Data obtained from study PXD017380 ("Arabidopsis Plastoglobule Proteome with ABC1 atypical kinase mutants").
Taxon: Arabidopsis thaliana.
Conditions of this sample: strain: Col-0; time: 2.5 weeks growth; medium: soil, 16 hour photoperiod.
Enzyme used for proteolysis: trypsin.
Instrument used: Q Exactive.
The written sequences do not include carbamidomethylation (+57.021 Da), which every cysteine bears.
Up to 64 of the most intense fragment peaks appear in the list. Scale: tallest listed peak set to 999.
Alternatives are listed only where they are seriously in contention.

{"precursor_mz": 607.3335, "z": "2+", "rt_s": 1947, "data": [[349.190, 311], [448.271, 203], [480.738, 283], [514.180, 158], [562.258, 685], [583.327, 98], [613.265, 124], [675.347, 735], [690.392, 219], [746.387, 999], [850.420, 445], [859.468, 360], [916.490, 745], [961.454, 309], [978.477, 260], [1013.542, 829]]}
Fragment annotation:
  562.258 y5
  675.347 y6
  746.387 y7
  859.468 y8
  916.490 y9
  1013.542 y10
First choice: SLPGLAISQDGR
Reliability: near certain
Molecular formula: C51H88N16O18; Precursor error: +5.1 ppm; Share of listed intensity explained: 64%; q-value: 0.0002
Apparently also in the isolation window: SFQCELVMAK/2 at m/z 606.79, with y3 349.190, y6 690.392, y7 850.420, y8 978.477